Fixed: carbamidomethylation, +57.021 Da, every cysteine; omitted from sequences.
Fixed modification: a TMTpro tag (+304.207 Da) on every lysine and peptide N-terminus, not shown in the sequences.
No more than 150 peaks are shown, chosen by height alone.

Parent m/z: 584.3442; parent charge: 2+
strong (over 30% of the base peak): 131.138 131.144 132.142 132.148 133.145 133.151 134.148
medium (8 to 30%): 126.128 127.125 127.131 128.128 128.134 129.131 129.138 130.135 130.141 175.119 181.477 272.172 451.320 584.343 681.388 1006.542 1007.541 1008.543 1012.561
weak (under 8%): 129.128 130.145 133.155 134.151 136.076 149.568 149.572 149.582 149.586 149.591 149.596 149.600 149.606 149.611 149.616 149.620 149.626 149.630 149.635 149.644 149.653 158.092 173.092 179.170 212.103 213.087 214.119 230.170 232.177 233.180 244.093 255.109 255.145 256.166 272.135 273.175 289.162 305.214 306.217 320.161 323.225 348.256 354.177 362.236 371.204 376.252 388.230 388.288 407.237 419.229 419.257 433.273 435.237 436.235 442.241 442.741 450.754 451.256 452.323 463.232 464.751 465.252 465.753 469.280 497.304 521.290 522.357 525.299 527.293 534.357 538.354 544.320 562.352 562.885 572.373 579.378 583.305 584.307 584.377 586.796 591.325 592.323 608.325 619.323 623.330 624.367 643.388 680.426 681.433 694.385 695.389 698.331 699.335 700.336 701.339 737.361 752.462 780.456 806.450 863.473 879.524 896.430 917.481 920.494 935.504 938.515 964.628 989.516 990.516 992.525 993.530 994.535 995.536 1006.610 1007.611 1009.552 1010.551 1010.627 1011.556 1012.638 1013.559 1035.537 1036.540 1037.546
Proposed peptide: GYVGVVNR
Est. probability: 99%
Molecular formula: C46[13C]7H87N13[15N]2O14; Precursor error: +0.5 ppm; Intensity explained: 65%; Backbone bonds with an ion: 7 of 7; Precursor neutral mass: 1166.674 Da; Order taken from the database: none
Matched peaks: 126.128 reporter, 127.125 reporter, 127.131 reporter, 128.128 reporter, 128.134 reporter, 129.128 reporter, 129.131 reporter, 129.138 reporter, 130.135 reporter, 130.141 reporter, 130.145 reporter, 131.138 reporter, 131.144 reporter, 132.142 reporter, 132.148 reporter, 133.145 reporter, 133.151 reporter, 133.155 reporter, 134.148 reporter, 134.151 reporter, 136.076 immonium Y, 158.092 y_1-NH3, 175.119 y_1, 256.166 int(VGV), 272.135 y_2-NH3, 289.162 y_2, 305.214 whole tag, 306.217 whole tag+i, 320.161 int(YVG), 362.236 b_1, 371.204 y_3-NH3, 388.230 y_3, 419.229 int(YVGV), 497.304 a_2, 525.299 b_2, 527.293 y_5-NH3, 544.320 y_5, 584.343 precursor(2+), 624.367 b_3, 643.388 y_6, 681.388 b_4, 752.462 a_5, 780.456 b_5, 806.450 y_7, 879.524 b_6

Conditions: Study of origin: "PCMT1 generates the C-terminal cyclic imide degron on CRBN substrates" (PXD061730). Organisms in this study: Homo sapiens and Mus musculus. Sample conditions: run type: fraction series; material: hippocampus; tmt channels: wild type and Crbn knockout mice (4 each); fraction: 14. Enzyme used for proteolysis: trypsin. Spectra from Orbitrap Eclipse, fragmentation method HCD.